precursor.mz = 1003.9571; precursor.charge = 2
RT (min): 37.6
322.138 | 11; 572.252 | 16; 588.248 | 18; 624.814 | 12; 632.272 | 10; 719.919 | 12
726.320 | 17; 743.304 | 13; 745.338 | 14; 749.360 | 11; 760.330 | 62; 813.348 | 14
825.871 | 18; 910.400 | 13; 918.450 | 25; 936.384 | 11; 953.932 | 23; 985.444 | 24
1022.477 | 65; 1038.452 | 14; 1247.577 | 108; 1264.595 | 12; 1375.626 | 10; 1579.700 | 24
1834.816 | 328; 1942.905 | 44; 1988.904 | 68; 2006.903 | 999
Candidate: TAPSAGM[Oxidation]QPQPSLC[Propionamide]SSAMR
Probability: 90%
Other contenders: nothing close
Modifications: oxidation on M7 and propionamide on C14; Molecular formula: C80H135N25O29S3; Monoisotopic mass: 2005.9020 Da; Precursor mass error: -1.2 ppm; Matched intensity: 84%; Taxon: Homo sapiens; Precursor neutral mass: 2005.900 Da
Peak labels: 1022.48 (y9+) | 1247.58 (y11+ +PQ) | 1375.63 (y12+ +Q) | 1579.70 (y14+ +GM[Oxidation]) | 825.87 (y15++ +A) | 1834.82 (y17+ +PS) | 632.27 (b7+) | 760.33 (b8+ +Q) | 985.44 (b10+ +PQ) | 743.30 (b8-NH3+) | 1264.60 (b13-H2O+) | 2006.90 (prec+)

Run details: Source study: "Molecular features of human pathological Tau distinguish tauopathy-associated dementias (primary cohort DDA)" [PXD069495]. The sample comes from Homo sapiens. Digestion enzyme: trypsin. Acquisition instrument: timsTOF Pro.